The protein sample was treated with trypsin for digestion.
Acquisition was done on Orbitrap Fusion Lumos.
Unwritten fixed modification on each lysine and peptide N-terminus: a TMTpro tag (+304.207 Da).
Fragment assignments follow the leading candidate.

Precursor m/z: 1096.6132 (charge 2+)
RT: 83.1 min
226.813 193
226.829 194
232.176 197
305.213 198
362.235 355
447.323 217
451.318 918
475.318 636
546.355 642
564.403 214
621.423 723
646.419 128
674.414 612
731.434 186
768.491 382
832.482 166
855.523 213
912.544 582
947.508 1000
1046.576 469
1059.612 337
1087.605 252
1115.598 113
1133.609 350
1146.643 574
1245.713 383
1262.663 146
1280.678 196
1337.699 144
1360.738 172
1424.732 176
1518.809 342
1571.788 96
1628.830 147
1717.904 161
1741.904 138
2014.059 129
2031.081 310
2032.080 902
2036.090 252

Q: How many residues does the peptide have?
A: 16 residues long.

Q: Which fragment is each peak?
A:
y1 +K	451.318
y2 +L	564.403
y3 +G	621.423
y4 +F	768.491
y5 +S	855.523
y6 +G	912.544
y7 +F	1059.612
y8 +S	1146.643
y9 +V	1245.713
y10 +D	1360.738
y12 +GT	1518.809
y14 +AQ	1717.904
b1 +G	362.235
b2 +L	475.318
b3 +A	546.355
b4 +Q	674.414
b5 +G	731.434
b6 +T	832.482
b7 +D	947.508
b8 +V	1046.576
b9 +S	1133.609
b10 +F	1280.678
b11 +G	1337.699
b12 +S	1424.732
b13 +F	1571.788
b14 +G	1628.830
b15 +L	1741.904
b9-H2O	1115.598
b10-H2O	1262.663
a2	447.323
a4	646.419
precursor-H2O^2	1087.605
tag ion	305.213

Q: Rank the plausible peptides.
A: GLAQGTDVSFGSFGLK (0.99)

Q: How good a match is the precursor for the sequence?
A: By calculation the m/z is 1096.6140, which means an error of -0.7 ppm.

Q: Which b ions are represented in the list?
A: b1, b2, b3, b4, b5, b6, b7, b8, b9, b10, b11, b12, b13, b14 and b15.

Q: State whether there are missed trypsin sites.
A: No site was missed.

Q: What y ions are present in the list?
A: y1, y2, y3, y4, y5, y6, y7, y8, y9, y10, y12 and y14.